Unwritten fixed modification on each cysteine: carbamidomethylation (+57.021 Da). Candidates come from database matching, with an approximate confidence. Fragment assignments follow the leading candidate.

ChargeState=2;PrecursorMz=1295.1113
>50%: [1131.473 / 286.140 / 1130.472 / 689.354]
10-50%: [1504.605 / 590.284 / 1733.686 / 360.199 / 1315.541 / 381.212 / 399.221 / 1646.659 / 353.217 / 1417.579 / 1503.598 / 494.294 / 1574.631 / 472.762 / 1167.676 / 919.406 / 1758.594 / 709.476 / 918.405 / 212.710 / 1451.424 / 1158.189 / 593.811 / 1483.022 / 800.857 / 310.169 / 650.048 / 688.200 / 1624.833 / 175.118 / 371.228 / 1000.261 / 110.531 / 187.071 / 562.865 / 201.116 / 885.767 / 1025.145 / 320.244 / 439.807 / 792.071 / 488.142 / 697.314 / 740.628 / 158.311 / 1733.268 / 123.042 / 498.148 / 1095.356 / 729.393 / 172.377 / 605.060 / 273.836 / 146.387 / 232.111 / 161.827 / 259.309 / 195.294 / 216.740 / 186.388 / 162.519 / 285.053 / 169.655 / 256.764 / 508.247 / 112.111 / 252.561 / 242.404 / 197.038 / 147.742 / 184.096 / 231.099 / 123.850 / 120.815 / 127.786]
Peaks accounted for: 175.118 (y1 +R), 360.199 (y3 +GQ), 590.284 (y5 +TE), 689.354 (y6 +V), 919.406 (y8 +N[Deamidated]D), 1131.473 (y10 +PD), 187.071 (b2 +EG), 286.140 (b3 +V), 399.221 (b4 +I), 381.212 (b4-H2O), 494.294 (b5-H2O), 371.228 (a4)
Putative peptide: EGVILTNESAASTGQPDN[Deamidated]DVTEGQR
Estimated confidence: moderate
Other candidates: EGVILTNESAASTGQPDNDVTEGQR via the M+1 peak (very low)
Protein match: RNA cytosine C(5)-methyltransferase NSUN2 (NSUN2, Q08J23); Residues: 713-737; Protein's organism: Homo sapiens

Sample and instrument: The material is from Homo sapiens. Experimental condition: clinical group: histologically normal; time: adult; material: CD8+ T cells; extract: basic reversed-phase peptide fractionation; method: basic reversed-phase fractionation, LTQ Orbitrap Elite; fraction: 18. Digested with trypsin. Dissociation method: HCD.